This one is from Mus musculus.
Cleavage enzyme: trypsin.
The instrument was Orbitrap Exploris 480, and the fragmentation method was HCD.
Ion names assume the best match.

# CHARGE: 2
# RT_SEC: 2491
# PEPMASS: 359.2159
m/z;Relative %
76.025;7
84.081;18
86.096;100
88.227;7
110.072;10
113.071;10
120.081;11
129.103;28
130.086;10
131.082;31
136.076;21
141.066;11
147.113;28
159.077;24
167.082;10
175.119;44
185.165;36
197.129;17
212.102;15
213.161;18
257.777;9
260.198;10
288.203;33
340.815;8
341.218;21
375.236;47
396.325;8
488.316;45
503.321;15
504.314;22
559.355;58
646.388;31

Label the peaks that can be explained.
y1 +R 175.119; y2 +I 288.203; y3 +S 375.236; y4 +I 488.316; y5 +A 559.355; y6 +S 646.388; b2 +AS 159.077; b2-18 141.066; b3-18 212.102; a2 131.082; Imm-L/I 86.096

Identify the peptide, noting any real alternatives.
ASAISIR
ID confidence: 0.95
Next best: none